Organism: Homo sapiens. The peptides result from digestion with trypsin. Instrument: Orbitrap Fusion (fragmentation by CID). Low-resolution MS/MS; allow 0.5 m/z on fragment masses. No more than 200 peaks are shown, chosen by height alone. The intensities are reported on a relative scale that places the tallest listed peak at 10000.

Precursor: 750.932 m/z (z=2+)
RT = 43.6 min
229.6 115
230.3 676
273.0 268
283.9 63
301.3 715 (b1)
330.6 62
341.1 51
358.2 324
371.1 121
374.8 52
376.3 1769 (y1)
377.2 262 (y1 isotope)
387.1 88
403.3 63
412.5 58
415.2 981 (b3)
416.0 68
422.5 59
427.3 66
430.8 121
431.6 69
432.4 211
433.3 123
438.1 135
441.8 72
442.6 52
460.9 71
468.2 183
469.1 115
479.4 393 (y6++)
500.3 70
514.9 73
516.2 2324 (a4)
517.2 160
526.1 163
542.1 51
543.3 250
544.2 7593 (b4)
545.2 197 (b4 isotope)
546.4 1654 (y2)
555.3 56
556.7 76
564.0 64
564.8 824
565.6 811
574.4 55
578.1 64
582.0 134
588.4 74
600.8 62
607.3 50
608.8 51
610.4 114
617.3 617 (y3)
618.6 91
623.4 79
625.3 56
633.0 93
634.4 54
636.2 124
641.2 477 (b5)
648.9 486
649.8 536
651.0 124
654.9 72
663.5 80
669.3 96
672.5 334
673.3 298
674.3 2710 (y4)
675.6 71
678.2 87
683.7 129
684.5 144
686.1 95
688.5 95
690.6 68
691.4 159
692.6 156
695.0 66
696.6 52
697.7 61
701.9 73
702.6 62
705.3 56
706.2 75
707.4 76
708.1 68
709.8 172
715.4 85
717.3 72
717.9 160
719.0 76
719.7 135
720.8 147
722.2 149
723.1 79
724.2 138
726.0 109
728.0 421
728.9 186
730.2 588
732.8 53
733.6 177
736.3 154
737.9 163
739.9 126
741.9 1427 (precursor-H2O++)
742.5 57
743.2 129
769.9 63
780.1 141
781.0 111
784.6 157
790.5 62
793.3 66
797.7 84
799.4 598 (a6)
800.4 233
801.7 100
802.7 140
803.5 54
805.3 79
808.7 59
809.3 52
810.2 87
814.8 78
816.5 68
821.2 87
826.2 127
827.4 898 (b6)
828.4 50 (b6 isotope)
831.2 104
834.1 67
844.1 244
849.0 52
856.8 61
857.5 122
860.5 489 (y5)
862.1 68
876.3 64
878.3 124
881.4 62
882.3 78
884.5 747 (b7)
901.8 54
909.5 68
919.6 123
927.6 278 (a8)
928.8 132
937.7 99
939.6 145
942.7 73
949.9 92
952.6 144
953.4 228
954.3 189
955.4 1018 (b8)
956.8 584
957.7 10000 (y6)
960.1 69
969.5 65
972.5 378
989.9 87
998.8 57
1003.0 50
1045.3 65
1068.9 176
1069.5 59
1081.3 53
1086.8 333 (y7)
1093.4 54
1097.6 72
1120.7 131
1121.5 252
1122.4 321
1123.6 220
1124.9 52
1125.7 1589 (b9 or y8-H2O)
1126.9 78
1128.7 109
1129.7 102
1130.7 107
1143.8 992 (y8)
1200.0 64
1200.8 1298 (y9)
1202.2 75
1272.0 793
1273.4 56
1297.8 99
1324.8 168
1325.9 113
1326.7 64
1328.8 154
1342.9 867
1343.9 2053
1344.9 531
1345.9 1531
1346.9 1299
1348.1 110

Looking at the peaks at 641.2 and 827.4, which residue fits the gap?
The gap amounts to 186.2; the matching residue is tryptophan (W) at residue mass 186.1.

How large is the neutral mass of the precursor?
1499.849 Da, which is the difference m/z − 1.00728 multiplied by 2.

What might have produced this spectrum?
{"[+229.1629]-AGGEPWGAK[+42.0106]K[+229.1629]": "confident, 99%"}

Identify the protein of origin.
Cell cycle and apoptosis regulator protein 2 (CCAR2, Q8N163), residues 207 to 216.

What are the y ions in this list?
y1, y2, y3, y4, y5, y6, y7, y8 and y9.

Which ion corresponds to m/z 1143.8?
m/z: 1143.8 | Ion: y8 | Description: the last 8 residues (GEPWGAKK), charge 1+